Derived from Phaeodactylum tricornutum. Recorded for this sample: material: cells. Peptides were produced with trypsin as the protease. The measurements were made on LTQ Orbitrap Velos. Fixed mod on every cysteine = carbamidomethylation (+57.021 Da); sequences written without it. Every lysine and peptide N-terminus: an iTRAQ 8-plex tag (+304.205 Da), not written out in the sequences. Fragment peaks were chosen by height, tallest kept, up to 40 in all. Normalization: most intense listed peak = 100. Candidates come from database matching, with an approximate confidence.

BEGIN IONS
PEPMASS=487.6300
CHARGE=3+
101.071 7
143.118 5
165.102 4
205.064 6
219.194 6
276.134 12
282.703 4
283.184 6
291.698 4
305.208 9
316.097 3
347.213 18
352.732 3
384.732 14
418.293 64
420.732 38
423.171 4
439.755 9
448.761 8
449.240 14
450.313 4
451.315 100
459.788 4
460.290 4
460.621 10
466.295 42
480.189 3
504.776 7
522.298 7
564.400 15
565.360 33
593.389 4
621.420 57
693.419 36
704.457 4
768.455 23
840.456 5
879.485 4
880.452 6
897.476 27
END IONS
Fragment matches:
| m/z | ion |
|---|---|
| 451.315 | y1 +K |
| 564.400 | y2 +L |
| 282.703 | y2++ |
| 621.420 | y3 +G |
| 768.455 | y4 +M[Oxidation] |
| 384.732 | y4++ |
| 448.761 | y5++ +Q |
| 522.298 | y6++ +F |
| 418.293 | b1 +I |
| 565.360 | b2 +F |
| 693.419 | b3 +Q |
| 840.456 | b4 +M[Oxidation] |
| 897.476 | b5 +G |
| 704.457 | y4-CH4SO |
| 352.732 | y4-CH4SO++ |
| 879.485 | y5-NH3 |
| 880.452 | b5-NH3 |
| 466.295 | parent-CH4SO+++ |
| 205.064 | int. M[Oxidation]G |
| 276.134 | int. FQ |
| 480.189 | int. FQM[Oxidation]G |
| 101.071 | imm. Q |
Possible identities: {"IFQM[Oxidation]GLK": "confident"}
Modifications: oxidation on M4
Elemental formula: C53[13C]14H113N15[15N]2O16S
Bonds covered: 6 of 6
Species: Phaeodactylum tricornutum
Observed mass: 1459.868 Da
Stretches of unproven order: none